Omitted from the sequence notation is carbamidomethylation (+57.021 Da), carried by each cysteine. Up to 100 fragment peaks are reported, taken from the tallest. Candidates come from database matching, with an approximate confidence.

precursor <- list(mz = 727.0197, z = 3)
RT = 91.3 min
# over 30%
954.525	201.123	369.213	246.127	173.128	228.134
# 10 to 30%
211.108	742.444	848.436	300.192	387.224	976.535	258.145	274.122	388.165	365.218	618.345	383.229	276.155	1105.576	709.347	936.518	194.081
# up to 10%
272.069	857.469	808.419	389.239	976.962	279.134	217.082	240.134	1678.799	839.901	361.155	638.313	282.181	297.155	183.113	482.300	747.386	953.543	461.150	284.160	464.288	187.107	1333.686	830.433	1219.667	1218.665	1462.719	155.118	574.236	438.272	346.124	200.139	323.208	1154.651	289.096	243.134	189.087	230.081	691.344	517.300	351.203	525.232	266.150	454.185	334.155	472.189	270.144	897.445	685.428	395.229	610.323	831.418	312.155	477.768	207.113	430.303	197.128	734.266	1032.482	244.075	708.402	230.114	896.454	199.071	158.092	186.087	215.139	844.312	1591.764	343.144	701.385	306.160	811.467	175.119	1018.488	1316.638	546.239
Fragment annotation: 200.139 = a2, 211.108 = b2-NH3, 228.134 = b2, 258.145 = y2-H2O, 276.155 = y2, 343.144 = internal CLS-H2O, 346.124 = internal SEE, 361.155 = internal CLS, 388.165 = b3, 389.239 = y3, 461.150 = internal SEED, 517.300 = y4, 618.345 = y5, 747.386 = y6, 830.433 = y7-H2O, 831.418 = y7-NH3, 839.901 = y14 2+, 848.436 = y7, 896.454 = y15 2+, 976.535 = y8, 1105.576 = y9, 1218.665 = y10, 1219.667 = y10 13C, 1333.686 = y11, 1462.719 = y12, 1591.764 = y13, 1678.799 = y14
Match: VQCLSEEDLEKTETQLEK - high
Mods: only the fixed ones
Elemental formula: C90H151N23O37S
Cleavages seen: 15 of 17

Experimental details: The biological material was derived from Glycine max. Experimental condition: material: leaf; setting: growth chamber, vermiculite; time: 28 days after planting. Proteins were proteolysed with trypsin. These spectra were measured on Q Exactive HF.